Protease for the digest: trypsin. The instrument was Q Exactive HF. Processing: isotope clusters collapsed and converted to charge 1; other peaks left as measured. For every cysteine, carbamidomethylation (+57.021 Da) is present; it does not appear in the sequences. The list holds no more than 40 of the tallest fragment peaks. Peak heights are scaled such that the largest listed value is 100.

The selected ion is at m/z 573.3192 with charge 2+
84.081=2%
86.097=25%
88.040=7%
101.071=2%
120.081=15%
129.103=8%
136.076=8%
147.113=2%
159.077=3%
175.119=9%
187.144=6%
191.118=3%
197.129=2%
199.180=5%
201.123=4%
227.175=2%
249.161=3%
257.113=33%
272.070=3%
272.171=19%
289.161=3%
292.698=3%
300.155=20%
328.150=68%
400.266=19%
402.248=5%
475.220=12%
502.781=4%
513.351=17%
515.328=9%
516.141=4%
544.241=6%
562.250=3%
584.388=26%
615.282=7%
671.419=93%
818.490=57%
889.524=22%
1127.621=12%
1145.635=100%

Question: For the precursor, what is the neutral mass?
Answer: It is 1144.624 Da, since (m/z − 1.00728) × 2 gives that value.

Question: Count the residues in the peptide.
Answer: Residues: 10.

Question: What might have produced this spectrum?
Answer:
#1 (+27.99)-LDAFSAIKPR - highly likely, 90%

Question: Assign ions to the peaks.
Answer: 175.119 (y1), 272.171 (y2), 400.266 (y3), 513.351 (y4), 584.388 (y5), 292.698 (y5++), 671.419 (y6), 818.490 (y7), 889.524 (y8), 502.781 (y9++), 257.113 (b2), 328.150 (b3), 475.220 (b4), 562.250 (b5), 544.241 (b5-H2O), 615.282 (b6-H2O), 300.155 (a3), 1145.635 (parent), 159.077 (int SA), 84.081 (immonium K-NH3), 86.097 (immonium L/I), 88.040 (immonium D), 120.081 (immonium F)

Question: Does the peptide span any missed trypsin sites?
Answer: No missed cleavages.

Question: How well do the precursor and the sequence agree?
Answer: -0.2 ppm, based on a calculated m/z of 573.3193.

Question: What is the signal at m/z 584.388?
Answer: The peak at m/z 584.388 is y5: the last 5 residues (AIKPR), charge 1+.

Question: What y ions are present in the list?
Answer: y1, y2, y3, y4, y5, y6, y7, y8 and y9.